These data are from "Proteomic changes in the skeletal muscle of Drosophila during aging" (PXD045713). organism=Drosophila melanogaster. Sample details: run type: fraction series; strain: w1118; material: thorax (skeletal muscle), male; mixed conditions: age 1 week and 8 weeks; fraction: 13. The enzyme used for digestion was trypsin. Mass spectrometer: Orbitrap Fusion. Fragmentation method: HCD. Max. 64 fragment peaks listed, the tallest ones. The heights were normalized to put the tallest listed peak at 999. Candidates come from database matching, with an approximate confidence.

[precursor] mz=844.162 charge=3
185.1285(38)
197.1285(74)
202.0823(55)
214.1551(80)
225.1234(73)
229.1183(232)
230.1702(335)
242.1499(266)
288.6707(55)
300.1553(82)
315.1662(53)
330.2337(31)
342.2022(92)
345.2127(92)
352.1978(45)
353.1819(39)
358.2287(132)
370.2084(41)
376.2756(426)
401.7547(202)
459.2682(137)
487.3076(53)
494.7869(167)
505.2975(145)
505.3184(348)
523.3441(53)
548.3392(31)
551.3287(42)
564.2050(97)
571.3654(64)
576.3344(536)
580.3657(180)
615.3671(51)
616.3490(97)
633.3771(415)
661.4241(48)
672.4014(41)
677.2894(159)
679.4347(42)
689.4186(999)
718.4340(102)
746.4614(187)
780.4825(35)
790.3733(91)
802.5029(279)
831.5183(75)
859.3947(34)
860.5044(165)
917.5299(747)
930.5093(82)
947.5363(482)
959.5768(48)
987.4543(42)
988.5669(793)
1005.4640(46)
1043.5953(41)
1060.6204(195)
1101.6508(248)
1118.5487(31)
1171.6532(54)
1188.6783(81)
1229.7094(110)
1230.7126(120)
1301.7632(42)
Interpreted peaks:
  185.1285 int(AL)
  202.0823 int(SN)
  214.1551 int(LQ-CO)
  229.1183 int(ID)
  230.1702 whole tag
  242.1499 int(LQ)
  300.1553 int(IDA)
  315.1662 int(ISN)
  330.2337 a(1)
  342.2022 int(LID)
  358.2287 b(1)
  370.2084 int(QLQ)
  376.2756 y(1)
  487.3076 y(2)-H2O
  505.2975 b(2)
  505.3184 y(2)
  548.3392 a(3)
  576.3344 b(3)
  615.3671 y(3)-H2O
  616.3490 y(3)-NH3
  633.3771 y(3)
  661.4241 a(4)
  689.4186 b(4)
  746.4614 y(4)
  802.5029 b(5)
  860.5044 y(5)
  917.5299 b(6)
  930.5093 y(6)-NH3
  947.5363 y(6)
  988.5669 b(7)
  1043.5953 y(7)-NH3
  1060.6204 y(7)
  1101.6508 b(8)
  1171.6532 y(8)-NH3
  1188.6783 y(8)
  1229.7094 b(9)
  1230.7126 b(9) isotope
  1301.7632 y(9)
Best candidate: [TMT6plex]-QFALIDALQLQISNLQEK[TMT6plex]
Conf.: 99%
Modified residues: a TMT 6/10/11-plex tag on the N-terminus and a TMT 6/10/11-plex tag on K18
Formula: C109[13C]8H194N26[15N]2O33
Intensity explained: 80%
Bond coverage: 17 of 17
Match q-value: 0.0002
Protein: Stretchin-Mlck, isoform U (Strn-Mlck, A0A0B4KG35)
Order not shown by the fragments: none